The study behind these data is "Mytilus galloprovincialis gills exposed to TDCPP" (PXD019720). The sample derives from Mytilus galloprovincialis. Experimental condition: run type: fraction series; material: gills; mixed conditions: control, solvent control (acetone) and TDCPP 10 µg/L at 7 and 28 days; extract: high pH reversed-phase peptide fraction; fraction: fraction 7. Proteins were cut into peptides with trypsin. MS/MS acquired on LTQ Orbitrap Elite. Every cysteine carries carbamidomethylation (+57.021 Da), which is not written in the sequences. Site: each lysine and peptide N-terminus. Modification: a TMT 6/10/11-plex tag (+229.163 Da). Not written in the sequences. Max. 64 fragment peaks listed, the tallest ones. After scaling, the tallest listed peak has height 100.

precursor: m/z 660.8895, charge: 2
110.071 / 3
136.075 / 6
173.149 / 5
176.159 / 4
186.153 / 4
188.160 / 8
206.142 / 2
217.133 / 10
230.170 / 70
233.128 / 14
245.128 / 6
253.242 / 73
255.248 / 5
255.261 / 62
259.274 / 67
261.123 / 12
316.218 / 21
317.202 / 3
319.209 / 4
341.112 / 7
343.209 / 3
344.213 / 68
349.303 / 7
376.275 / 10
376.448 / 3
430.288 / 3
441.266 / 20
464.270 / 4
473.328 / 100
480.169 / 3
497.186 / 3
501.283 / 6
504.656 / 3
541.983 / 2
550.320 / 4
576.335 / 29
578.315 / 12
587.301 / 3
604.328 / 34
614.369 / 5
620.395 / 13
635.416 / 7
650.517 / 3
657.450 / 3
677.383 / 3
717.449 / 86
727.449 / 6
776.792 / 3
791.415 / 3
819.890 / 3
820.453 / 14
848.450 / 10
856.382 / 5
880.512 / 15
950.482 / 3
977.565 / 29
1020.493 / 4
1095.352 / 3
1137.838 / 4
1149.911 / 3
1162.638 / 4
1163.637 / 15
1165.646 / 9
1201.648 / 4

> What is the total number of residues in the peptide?
It contains 7 residues.

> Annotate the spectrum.
y1 at 376.275, y2 at 473.328, y3 at 620.395, y4 at 717.449, y5 at 880.512, y6 at 977.565, b1 at 344.213, b2 at 441.266, b3 at 604.328, b5 at 848.450, b3-NH3 at 587.301, a1 at 316.218, a3 at 576.335, a5 at 820.453, int(PF-CO) at 217.133, int(PY-CO) at 233.128, int(PF) at 245.128, int(PY) at 261.123, imm. Y at 136.075, tag ion at 230.170

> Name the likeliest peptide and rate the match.
NPYPFPK
How sure: very high, 99%
Alternative assignments: -

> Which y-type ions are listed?
y1, y2, y3, y4, y5 and y6.

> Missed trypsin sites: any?
No missed cleavages.

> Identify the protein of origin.
Uncharacterized protein (MGAL_10B084806, A0A8B6GUZ7), residues 10 to 16.

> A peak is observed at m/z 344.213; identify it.
The annotation at m/z 344.213 is b1, which stands for the first residue (N), charge 1+.